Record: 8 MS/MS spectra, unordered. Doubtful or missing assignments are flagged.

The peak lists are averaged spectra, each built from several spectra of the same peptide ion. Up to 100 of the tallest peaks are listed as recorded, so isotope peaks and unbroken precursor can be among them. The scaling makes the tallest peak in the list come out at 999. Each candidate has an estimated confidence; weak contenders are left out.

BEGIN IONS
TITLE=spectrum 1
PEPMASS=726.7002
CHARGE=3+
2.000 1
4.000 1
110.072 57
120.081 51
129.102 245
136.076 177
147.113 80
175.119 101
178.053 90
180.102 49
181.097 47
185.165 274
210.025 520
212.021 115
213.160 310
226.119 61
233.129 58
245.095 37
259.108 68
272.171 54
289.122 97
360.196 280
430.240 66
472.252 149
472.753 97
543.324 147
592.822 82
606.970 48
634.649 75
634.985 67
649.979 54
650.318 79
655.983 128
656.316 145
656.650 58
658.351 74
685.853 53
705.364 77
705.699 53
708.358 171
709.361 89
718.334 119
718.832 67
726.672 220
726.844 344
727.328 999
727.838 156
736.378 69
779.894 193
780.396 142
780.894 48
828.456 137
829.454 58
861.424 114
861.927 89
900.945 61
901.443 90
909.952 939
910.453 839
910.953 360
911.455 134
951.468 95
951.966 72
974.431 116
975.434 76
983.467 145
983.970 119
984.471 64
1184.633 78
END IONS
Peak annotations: 175.119 -> y1 +R | 272.171 -> y2 +P | 430.240 -> y4 +SA | 543.324 -> y5 +I | 658.351 -> y6 +D | 828.456 -> y8 +GI | 1184.633 -> y12 | 592.822 -> y12^2 | 685.853 -> y14^2 +AD | 736.378 -> y15^2 +T | 779.894 -> y16^2 +S | 861.424 -> y17^2 +Y | 909.952 -> y18^2 +P | 606.970 -> y18^3 | 983.467 -> y19^2 +M[Oxidation] | 655.983 -> y19^3 | 213.160 -> b2 +VI | 360.196 -> b3 +M[Oxidation] | 900.945 -> y18-18^2 | 901.443 -> y18-17^2 | 951.468 -> y19-64^2 | 185.165 -> a2 | 705.364 -> precursor-64^3 | 245.095 -> internal-M[Oxidation]P | 136.076 -> immonium Y | 656.316 -> y19^3 13C | 656.650 -> y19^3 13C2 | 705.699 -> precursor-64^3 13C | 780.396 -> y16^2 13C | 780.894 -> y16^2 13C2 | 829.454 -> y8 13C | 861.927 -> y17^2 13C | 910.453 -> y18^2 13C | 910.953 -> y18^2 13C2 | 911.455 -> y18^2 13C3 | 951.966 -> y19-64^2 13C | 983.970 -> y19^2 13C | 984.471 -> y19^2 13C2
Call: VIM[Oxidation]PYSTADGGNKGIDISAPR (prob. 99%)
Chemical formula: C93H152N26O32S; Matched intensity: 58%

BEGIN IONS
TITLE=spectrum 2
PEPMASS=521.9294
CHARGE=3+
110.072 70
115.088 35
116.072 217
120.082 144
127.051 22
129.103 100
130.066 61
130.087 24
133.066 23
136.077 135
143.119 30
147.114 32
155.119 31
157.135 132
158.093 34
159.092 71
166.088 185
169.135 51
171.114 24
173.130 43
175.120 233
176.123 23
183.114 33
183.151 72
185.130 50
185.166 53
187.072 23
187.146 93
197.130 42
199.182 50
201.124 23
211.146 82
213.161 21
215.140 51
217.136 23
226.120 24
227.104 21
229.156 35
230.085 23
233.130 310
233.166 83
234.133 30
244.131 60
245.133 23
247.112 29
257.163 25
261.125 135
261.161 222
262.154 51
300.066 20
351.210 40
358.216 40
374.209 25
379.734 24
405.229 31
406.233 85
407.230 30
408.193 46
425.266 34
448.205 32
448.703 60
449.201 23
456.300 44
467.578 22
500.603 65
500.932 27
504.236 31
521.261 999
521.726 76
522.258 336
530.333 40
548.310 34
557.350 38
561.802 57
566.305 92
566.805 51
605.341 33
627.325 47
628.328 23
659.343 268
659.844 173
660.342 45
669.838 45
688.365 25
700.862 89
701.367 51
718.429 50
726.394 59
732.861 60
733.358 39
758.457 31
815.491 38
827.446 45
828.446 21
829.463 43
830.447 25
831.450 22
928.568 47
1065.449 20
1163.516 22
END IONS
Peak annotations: 175.120 -> y1 +R | 530.333 -> y4 +ELL | 566.305 -> y9^2 | 659.343 -> y10^2 +W | 732.861 -> y11^2 +M[Oxidation] | 247.112 -> b2 +VM[Oxidation] | 158.093 -> y1-17 | 700.862 -> y11-64^2 | 183.114 -> b2-64 | 500.603 -> precursor-64^3 | 159.092 -> immonium W | 176.123 -> y1 13C | 500.932 -> precursor-64^3 13C | 566.805 -> y9^2 13C | 659.844 -> y10^2 13C | 660.342 -> y10^2 13C2 | 701.367 -> y11-64^2 13C | 733.358 -> y11^2 13C
Call: VM[Oxidation]WGSRWDELLR (prob. 99%)
Chemical formula: C70H106N20O19S; Matched intensity: 20%

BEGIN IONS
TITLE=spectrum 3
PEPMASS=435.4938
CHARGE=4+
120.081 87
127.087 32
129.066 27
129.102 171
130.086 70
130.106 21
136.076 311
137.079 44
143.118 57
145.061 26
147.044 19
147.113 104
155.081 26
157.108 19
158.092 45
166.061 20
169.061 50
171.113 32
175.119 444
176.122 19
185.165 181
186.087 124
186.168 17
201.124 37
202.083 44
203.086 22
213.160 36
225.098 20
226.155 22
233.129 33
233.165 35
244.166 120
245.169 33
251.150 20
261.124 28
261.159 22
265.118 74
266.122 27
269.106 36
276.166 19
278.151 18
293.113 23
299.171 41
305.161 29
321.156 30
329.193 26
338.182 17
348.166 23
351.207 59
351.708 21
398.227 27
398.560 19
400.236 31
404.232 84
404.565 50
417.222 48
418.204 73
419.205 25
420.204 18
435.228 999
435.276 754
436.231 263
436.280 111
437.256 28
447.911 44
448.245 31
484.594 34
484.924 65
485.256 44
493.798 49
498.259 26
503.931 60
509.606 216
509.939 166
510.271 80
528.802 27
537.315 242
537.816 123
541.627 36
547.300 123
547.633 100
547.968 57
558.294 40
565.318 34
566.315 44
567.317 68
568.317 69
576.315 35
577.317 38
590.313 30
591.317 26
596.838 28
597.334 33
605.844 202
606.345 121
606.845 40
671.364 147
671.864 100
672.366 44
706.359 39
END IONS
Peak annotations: 175.119 -> y1 +R | 329.193 -> y3 +PG | 437.256 -> y7^2 | 493.798 -> y8^2 +L | 537.315 -> y9^2 +S | 605.844 -> y10^2 +H | 404.232 -> y10^3 | 671.364 -> y11^2 +M | 447.911 -> y11^3 | 509.606 -> y13^3 +GQ | 547.300 -> y14^3 +L | 213.160 -> b2 +VL | 157.108 -> y1-18 | 158.092 -> y1-17 | 565.318 -> y5-17 | 528.802 -> y9-17^2 | 596.838 -> y10-18^2 | 597.334 -> y10-17^2 | 185.165 -> a2 | 127.087 -> internal-PG-28 | 143.118 -> internal-LG-28 | 155.081 -> internal-PG | 171.113 -> internal-LG | 186.087 -> internal-GQ | 201.124 -> internal-SL | 225.098 -> internal-HS | 226.155 -> internal-KP | 269.106 -> internal-MH | 299.171 -> internal-LGQ | 338.182 -> internal-HSL | 136.076 -> immonium Y | 137.079 -> immonium Y 13C | 176.122 -> y1 13C | 186.168 -> a2 13C | 404.565 -> y10^3 13C | 448.245 -> y11^3 13C | 509.939 -> y13^3 13C | 510.271 -> y13^3 13C2 | 537.816 -> y9^2 13C | 547.633 -> y14^3 13C | 547.968 -> y14^3 13C2 | 606.345 -> y10^2 13C | 606.845 -> y10^2 13C2 | 671.864 -> y11^2 13C | 672.366 -> y11^2 13C2
Call: VLGQMHSLYKPRPGR (prob. 99%)
Chemical formula: C77H127N25O19S; Matched intensity: 47%

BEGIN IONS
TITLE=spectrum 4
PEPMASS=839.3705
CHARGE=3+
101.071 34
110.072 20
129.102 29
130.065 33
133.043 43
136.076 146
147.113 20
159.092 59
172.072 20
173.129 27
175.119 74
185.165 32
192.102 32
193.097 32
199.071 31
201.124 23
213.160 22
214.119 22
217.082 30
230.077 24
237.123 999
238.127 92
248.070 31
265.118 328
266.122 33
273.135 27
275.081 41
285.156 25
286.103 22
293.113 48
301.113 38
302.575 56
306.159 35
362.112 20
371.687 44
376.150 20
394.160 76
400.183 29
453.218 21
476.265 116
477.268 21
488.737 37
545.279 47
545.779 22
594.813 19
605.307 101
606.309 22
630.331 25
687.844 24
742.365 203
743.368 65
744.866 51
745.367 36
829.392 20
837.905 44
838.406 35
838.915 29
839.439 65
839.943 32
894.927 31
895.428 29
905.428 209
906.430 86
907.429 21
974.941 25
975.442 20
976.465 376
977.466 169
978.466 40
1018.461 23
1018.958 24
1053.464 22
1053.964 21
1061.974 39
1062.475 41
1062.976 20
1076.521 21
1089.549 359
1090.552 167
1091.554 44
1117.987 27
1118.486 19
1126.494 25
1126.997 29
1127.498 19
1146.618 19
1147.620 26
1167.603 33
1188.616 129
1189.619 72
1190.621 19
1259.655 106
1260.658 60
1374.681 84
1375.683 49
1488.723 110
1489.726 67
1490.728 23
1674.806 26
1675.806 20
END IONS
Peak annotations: 175.119 -> y1 +R | 306.159 -> y2 +M | 476.265 -> y4 +GI | 605.307 -> y5 +E | 742.365 -> y6 +H | 371.687 -> y6^2 | 905.428 -> y7 +Y | 453.218 -> y7^2 | 976.465 -> y8 +A | 488.737 -> y8^2 | 1089.549 -> y9 +I | 545.279 -> y9^2 | 1188.616 -> y10 +V | 594.813 -> y10^2 | 1259.655 -> y11 +A | 630.331 -> y11^2 | 1374.681 -> y12 +D | 687.844 -> y12^2 | 1488.723 -> y13 +N | 744.866 -> y13^2 | 1674.806 -> y14 +W | 894.927 -> y15^2 +N | 974.941 -> y16^2 +C[Carbamidomethyl] | 1018.461 -> y17^2 +S | 1061.974 -> y18^2 +S | 1126.494 -> y19^2 +E | 265.118 -> b2 +TY | 394.160 -> b3 +E | 829.392 -> y14-17^2 | 1053.464 -> y18-17^2 | 1117.987 -> y19-17^2 | 376.150 -> b3-18 | 237.123 -> a2 | 185.165 -> internal-VI-28 | 199.071 -> internal-ES-18 | 213.160 -> internal-VI | 217.082 -> internal-ES | 230.077 -> internal-ND | 248.070 -> internal-SC[Carbamidomethyl] | 275.081 -> internal-C[Carbamidomethyl]N | 293.113 -> internal-YE | 301.113 -> internal-NDA | 362.112 -> internal-SC[Carbamidomethyl]N | 400.183 -> internal-NDAV | 110.072 -> immonium H | 133.043 -> immonium C(cam) | 136.076 -> immonium Y | 159.092 -> immonium W | 238.127 -> a2 13C | 266.122 -> b2 13C | 477.268 -> y4 13C | 545.779 -> y9^2 13C | 606.309 -> y5 13C | 743.368 -> y6 13C | 745.367 -> y13^2 13C | 895.428 -> y15^2 13C | 906.430 -> y7 13C | 907.429 -> y7 13C2 | 975.442 -> y16^2 13C | 977.466 -> y8 13C | 978.466 -> y8 13C2 | 1018.958 -> y17^2 13C | 1053.964 -> y18-17^2 13C | 1062.475 -> y18^2 13C | 1062.976 -> y18^2 13C2 | 1090.552 -> y9 13C | 1091.554 -> y9 13C2 | 1118.486 -> y19-17^2 13C | 1126.997 -> y19^2 13C | 1127.498 -> y19^2 13C2 | 1189.619 -> y10 13C | 1190.621 -> y10 13C2 | 1260.658 -> y11 13C | 1375.683 -> y12 13C | 1489.726 -> y13 13C | 1490.728 -> y13 13C2 | 1675.806 -> y14 13C
Call: TYESSC[Carbamidomethyl]NWNDAVIAYHEGIMR (prob. 99%)
Chemical formula: C108H158N30O36S2; Matched intensity: 89%

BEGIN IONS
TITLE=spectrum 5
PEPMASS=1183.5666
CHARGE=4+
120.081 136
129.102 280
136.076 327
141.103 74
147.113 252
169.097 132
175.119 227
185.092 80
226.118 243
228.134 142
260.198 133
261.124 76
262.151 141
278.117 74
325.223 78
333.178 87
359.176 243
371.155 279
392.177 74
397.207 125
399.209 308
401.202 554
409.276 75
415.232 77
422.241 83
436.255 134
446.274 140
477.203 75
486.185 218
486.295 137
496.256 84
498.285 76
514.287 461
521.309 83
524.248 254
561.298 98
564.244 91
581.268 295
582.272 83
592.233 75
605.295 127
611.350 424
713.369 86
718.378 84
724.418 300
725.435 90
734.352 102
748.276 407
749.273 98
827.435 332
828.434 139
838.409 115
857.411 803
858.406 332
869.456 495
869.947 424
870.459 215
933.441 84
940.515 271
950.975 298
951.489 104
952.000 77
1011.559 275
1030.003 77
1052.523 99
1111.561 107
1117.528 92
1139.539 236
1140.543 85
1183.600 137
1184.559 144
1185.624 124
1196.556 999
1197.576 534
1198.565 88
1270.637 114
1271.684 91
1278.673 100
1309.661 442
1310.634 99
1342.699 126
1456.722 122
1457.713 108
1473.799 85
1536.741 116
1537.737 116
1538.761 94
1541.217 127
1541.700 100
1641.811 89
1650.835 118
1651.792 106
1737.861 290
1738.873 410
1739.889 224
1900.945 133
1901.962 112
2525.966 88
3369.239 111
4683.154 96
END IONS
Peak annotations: 175.119 -> y1 +R | 262.151 -> y2 +S | 399.209 -> y3 +H | 498.285 -> y4 +V | 611.350 -> y5 +L | 827.435 -> y7 +SE | 940.515 -> y8 +L | 1011.559 -> y9 +A | 1270.637 -> y11 +C[Carbamidomethyl]V | 1456.722 -> y13 +DA | 1737.861 -> y16 +PAI | 869.456 -> y16^2 | 1900.945 -> y17 +Y | 950.975 -> y17^2 | 1309.661 -> y35^3 | 477.203 -> b4 | 564.244 -> b5 +S | 605.295 -> b10^2 | 734.352 -> b12^2 +EE | 1538.761 -> b13 +A | 1651.792 -> b14 +I | 371.155 -> internal-PSAD | 392.177 -> internal-DLY | 397.207 -> internal-PAID | 401.202 -> internal-ALSE | 486.185 -> internal-PSADD | 120.081 -> immonium F | 136.076 -> immonium Y | 828.434 -> y7 13C | 869.947 -> y16^2 13C | 870.459 -> y16^2 13C2 | 951.489 -> y17^2 13C | 952.000 -> y17^2 13C2 | 1457.713 -> y13 13C | 1738.873 -> y16 13C | 1739.889 -> y16 13C2 | 1901.962 -> y17 13C
Call: VN[Deamidated]FDSQLEKFEEAIPSADDFDLYGVYPAIDAC[Carbamidomethyl]VALSELVHSR (prob. 90%)
Chemical formula: C212H316N50O71S; Matched intensity: 43%

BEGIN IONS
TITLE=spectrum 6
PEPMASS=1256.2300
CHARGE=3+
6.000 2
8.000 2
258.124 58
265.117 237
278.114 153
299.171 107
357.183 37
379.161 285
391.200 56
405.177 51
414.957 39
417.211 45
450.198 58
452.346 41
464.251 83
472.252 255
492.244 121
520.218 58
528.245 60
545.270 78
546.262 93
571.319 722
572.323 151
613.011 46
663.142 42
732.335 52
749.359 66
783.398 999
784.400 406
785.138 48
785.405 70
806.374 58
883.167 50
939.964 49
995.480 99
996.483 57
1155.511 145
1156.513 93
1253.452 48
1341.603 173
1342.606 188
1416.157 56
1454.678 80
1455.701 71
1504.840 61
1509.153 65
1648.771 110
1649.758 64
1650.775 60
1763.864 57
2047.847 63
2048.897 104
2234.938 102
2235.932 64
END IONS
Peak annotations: 472.252 -> y4 | 571.319 -> y5 +V | 783.398 -> y7 +PD | 995.480 -> y9 +PD | 1155.511 -> y10 +C[Carbamidomethyl] | 1341.603 -> y12 +SV | 1454.678 -> y13 +I | 1648.771 -> y15 +GH | 265.117 -> b2 +TY | 379.161 -> b3 +N | 492.244 -> b4 +I | 749.359 -> b6 +AW | 357.183 -> y3-18 | 545.270 -> b5-18 | 546.262 -> b5-17 | 732.335 -> b6-17 | 464.251 -> a4 | 258.124 -> internal-AW | 278.114 -> internal-YN | 299.171 -> internal-NIA | 391.200 -> internal-YNI | 572.323 -> y5 13C | 784.400 -> y7 13C | 785.405 -> y7 13C2 | 996.483 -> y9 13C | 1156.513 -> y10 13C | 1342.606 -> y12 13C | 1455.701 -> y13 13C | 1649.758 -> y15 13C | 1650.775 -> y15 13C2
Call: TYNIAWWGNN[Deamidated]YYDVN[Deamidated]ELGHISVC[Carbamidomethyl]PDPDVPEAR (prob. 30%); else TYNIAWWGN[Deamidated]NYYDVN[Deamidated]ELGHISVC[Carbamidomethyl]PDPDVPEAR (prob. 30%); else TYNIAWWGN[Deamidated]N[Deamidated]YYDVNELGHISVC[Carbamidomethyl]PDPDVPEAR (prob. 25%)

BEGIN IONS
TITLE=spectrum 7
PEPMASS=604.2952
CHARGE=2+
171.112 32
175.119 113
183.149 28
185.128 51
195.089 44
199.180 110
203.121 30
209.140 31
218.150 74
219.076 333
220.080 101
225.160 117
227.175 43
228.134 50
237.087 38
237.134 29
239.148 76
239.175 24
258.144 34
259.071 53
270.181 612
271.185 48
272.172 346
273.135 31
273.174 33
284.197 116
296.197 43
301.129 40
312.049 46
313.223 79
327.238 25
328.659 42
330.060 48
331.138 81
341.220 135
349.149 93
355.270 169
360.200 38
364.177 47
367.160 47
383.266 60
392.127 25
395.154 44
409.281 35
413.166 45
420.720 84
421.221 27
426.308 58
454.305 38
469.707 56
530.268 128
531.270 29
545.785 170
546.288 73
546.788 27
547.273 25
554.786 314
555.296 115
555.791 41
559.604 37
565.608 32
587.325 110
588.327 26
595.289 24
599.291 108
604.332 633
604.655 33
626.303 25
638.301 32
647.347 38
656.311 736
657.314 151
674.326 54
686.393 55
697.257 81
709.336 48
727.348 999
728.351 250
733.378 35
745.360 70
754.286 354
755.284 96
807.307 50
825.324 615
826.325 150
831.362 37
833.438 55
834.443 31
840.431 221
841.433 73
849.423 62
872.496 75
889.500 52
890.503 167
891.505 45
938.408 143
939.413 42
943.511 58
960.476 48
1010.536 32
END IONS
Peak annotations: 175.119 -> y1 +R | 272.172 -> y2 +P | 530.268 -> y6 | 754.286 -> y8 +GS[Phospho] | 825.324 -> y9 +A | 413.166 -> y9^2 | 938.408 -> y10 +I | 469.707 -> y10^2 | 270.181 -> b3 +VGL | 383.266 -> b4 +I | 454.305 -> b5 +A | 599.291 -> y7-98 | 656.311 -> y8-98 | 328.659 -> y8-98^2 | 727.348 -> y9-98 | 807.307 -> y9-18 | 364.177 -> y9-98^2 | 840.431 -> y10-98 | 420.720 -> y10-98^2 | 1010.536 -> y12-98 | 355.270 -> a4 | 426.308 -> a5 | 595.289 -> precursor-18^2 | 171.112 -> internal-GL | 185.128 -> internal-IA | 199.180 -> internal-LI-28 | 227.175 -> internal-LI | 284.197 -> internal-GLI | 271.185 -> b3 13C | 273.174 -> y2 13C | 421.221 -> y10-98^2 13C | 531.270 -> y6 13C | 657.314 -> y8-98 13C | 728.351 -> y9-98 13C | 755.284 -> y8 13C | 826.325 -> y9 13C | 841.433 -> y10-98 13C | 939.413 -> y10 13C
Call: VGLIAGS[Phospho]GGGSPR (prob. 98%)
Chemical formula: C47H83N16O19P; Matched intensity: 58%

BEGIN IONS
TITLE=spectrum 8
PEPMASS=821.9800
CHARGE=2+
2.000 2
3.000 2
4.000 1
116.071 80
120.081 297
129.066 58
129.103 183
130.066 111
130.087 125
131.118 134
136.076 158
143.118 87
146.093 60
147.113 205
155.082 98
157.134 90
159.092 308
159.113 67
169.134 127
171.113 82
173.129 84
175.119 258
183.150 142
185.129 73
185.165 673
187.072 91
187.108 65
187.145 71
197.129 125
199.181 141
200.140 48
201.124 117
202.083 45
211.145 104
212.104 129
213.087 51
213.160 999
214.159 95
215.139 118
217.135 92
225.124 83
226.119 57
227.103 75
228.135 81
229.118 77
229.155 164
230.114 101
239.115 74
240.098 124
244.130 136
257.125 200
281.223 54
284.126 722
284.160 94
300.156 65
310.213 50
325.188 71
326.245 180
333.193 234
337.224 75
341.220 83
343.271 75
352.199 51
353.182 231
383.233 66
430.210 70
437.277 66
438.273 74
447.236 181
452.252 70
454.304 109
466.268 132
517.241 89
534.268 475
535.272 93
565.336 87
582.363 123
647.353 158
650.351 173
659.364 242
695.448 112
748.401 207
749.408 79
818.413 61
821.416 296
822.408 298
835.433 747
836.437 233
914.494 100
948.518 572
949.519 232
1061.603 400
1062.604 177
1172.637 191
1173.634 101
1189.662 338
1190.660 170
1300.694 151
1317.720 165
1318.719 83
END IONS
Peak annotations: 147.113 -> y1 +K | 333.193 -> y2 +W | 447.236 -> y3 +N | 534.268 -> y4 +S | 647.353 -> y5 +I | 748.401 -> y6 +T | 835.433 -> y7 +S | 948.518 -> y8 +I | 1061.603 -> y9 +L | 1189.662 -> y10 +Q | 1317.720 -> y11 +Q | 659.364 -> y11^2 | 213.160 -> b2 +VL | 326.245 -> b3 +L | 454.304 -> b4 +Q | 582.363 -> b5 +Q | 695.448 -> b6 +L | 129.103 -> y1-18 | 130.087 -> y1-17 | 430.210 -> y3-17 | 517.241 -> y4-17 | 818.413 -> y7-17 | 1172.637 -> y10-17 | 1300.694 -> y11-17 | 437.277 -> b4-17 | 565.336 -> b5-17 | 185.165 -> a2 | 173.129 -> internal-IS-28 | 187.145 -> internal-TI-28 | 197.129 -> internal-TI-18 | 201.124 -> internal-IS | 202.083 -> internal-SN | 215.139 -> internal-TI | 257.125 -> internal-QQ | 159.092 -> immonium W | 535.272 -> y4 13C | 749.408 -> y6 13C | 836.437 -> y7 13C | 949.519 -> y8 13C | 1062.604 -> y9 13C | 1173.634 -> y10-17 13C | 1190.660 -> y10 13C | 1318.719 -> y11 13C
Call: VLLQQLISTISNWK (prob. 99%)
Chemical formula: C76H127N19O21; Matched intensity: 59%

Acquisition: The sample was obtained from Escherichia coli. These are HCD spectra.